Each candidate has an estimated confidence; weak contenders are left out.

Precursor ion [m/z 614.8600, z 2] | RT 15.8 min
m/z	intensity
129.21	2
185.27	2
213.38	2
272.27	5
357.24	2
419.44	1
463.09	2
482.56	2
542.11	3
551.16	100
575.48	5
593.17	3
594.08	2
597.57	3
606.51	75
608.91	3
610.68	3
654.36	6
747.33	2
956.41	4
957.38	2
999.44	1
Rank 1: IVIRGDRNTGK
ID confidence: 99%
Alternative assignments: -
Mods: none | Formula: C51H93N19O16 | Monoisotopic mass: 1227.7048 Da | Precursor error: +0.6 ppm | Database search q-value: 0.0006 | Observed mass: 1227.705 Da
Marked peaks: 213.38 b2 | 419.44 y4 | 482.56 b4 | 542.11 b10^2+ | 575.48 y5 | 654.36 b6

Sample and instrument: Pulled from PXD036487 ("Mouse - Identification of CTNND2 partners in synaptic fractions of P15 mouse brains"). The origin of the sample is Mus musculus. Recorded for this sample: strain: Swiss; material: brain synaptic membrane fraction; time: postnatal day 15. For digestion, trypsin was used. The instrument in this experiment was Orbitrap Fusion; ions were fragmented by HCD. Fragment masses are of low resolution, good to about 0.5 m/z.